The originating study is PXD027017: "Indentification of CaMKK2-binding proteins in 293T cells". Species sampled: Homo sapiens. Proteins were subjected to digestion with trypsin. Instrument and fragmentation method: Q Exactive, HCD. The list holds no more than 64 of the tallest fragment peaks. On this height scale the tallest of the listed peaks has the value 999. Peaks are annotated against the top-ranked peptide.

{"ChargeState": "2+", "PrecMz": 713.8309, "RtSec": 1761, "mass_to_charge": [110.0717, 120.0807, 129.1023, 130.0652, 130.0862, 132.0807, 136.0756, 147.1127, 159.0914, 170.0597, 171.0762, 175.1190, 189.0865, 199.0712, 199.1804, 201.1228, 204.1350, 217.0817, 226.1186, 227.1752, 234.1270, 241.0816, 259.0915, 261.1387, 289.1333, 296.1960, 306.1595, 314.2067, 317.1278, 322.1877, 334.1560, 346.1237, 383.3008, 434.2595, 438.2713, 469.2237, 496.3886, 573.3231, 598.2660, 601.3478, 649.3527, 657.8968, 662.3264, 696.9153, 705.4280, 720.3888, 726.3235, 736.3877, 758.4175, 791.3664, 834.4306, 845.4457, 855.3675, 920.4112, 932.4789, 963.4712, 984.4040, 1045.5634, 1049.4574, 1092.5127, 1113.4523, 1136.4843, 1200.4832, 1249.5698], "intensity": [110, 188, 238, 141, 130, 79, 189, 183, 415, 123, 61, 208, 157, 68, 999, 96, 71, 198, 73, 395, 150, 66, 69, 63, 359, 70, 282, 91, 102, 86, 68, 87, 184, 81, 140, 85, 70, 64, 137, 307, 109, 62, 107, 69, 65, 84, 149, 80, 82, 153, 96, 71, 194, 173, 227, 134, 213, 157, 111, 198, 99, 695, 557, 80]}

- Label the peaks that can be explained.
  y1+ +R at 175.1190, y2+ +F at 322.1877, y3+ +M[+15.9949] at 469.2237, y4+ +E at 598.2660, y5+ +Q at 726.3235, y6+ +E at 855.3675, y7+ +E at 984.4040, y8+ +E at 1113.4523, y9+ +S at 1200.4832, b2+ +IL at 227.1752, b3+ +S at 314.2067, y5-CH4SO+ at 662.3264, y6-CH4SO+ at 791.3664, y7-CH4SO+ at 920.4112, y8-CH4SO+ at 1049.4574, y9-CH4SO+ at 1136.4843, y10-CH4SO+ at 1249.5698, b3-H2O+ at 296.1960, a2+ at 199.1804, int. SEE at 346.1237, immonium F at 120.0807

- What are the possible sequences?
  1. ILSEEEQEM[+15.9949]FR, 0.99
Another precursor seems to contribute: WFEENASQSTVK, 2+, precursor 713.34. Ions: y1+ at 147.1127, b2+ at 334.1560, y4+ at 434.2595, y6+ at 649.3527, y7+ at 720.3888, y8+ at 834.4306, y9+ at 963.4712, y10+ at 1092.5127